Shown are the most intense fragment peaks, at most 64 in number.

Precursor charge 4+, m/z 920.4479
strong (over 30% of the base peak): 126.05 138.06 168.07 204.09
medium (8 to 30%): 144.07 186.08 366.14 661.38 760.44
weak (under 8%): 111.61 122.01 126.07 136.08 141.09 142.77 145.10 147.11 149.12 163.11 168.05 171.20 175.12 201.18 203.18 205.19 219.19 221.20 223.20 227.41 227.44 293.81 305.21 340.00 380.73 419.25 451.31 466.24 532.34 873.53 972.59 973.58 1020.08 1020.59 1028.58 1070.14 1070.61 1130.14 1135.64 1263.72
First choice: [iTRAQ8plex]-NLEVIVYQVEN[Glycan:HexNAc4Hex5]K[iTRAQ8plex]
Match confidence: 90%
Other candidates: none
Error: -0.5 ppm | Intensity explained: 74% | Precursor neutral mass: 3677.762 Da
Ion assignments:
- 136.08: immonium Y
- 138.06: HexNAc fragment oxonium
- 144.07: HexNAc fragment oxonium
- 168.07: HexNAc-2H2O oxonium
- 186.08: HexNAc-H2O oxonium
- 204.09: HexNAc oxonium
- 305.21: whole tag
- 366.14: HexHexNAc oxonium
- 419.25: b(1)
- 451.31: y(1)
- 532.34: b(2)
- 661.38: b(3)
- 760.44: b(4)
- 873.53: b(5)
- 972.59: b(6)
- 1028.58: Y0(2+)
- 1130.14: Y1(2+)
- 1263.72: b(8)

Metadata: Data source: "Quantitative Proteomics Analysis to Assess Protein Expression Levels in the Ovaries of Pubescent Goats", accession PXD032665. The sample was taken from Capra hircus. The sample: strain: Anhui white goat; material: ovary; itraq mix: prepubertal and pubertal ovaries. The digesting enzyme was trypsin. MS used: Q Exactive HF.